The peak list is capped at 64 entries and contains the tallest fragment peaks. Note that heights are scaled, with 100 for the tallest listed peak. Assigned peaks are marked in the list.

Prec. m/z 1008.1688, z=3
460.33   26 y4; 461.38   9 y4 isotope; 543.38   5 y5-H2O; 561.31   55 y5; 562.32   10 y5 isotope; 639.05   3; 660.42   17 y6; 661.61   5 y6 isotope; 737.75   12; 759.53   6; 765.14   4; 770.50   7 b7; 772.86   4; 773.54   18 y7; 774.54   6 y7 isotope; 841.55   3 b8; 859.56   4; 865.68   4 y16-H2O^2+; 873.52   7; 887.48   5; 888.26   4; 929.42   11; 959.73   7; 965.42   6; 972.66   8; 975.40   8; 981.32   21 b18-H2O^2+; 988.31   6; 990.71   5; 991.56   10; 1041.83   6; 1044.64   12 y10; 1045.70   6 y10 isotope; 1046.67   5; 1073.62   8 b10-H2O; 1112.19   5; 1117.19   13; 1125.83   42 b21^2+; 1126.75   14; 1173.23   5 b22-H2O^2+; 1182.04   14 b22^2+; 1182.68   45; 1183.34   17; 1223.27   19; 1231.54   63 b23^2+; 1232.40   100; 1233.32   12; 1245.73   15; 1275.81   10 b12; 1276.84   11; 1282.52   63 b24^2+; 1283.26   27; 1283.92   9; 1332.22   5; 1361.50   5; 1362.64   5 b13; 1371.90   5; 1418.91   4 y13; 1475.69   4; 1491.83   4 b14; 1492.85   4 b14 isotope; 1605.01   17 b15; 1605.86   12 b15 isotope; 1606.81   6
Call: [+57.0215]-ILGQEGDASYLASEISTWDGVIVTPSEK
Est. probability: 0.40
Next best: something unlisted 0.60
Neutral mass: 3021.485 Da

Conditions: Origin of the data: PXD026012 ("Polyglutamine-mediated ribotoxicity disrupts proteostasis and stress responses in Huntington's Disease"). Organisms in this study: Homo sapiens and Mus musculus. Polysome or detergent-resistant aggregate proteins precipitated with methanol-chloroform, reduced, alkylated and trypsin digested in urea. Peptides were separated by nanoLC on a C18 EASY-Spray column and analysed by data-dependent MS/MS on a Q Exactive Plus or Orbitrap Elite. Proteins were cut into peptides with trypsin. Fragments were measured at unit resolution, so match them within 0.5 m/z.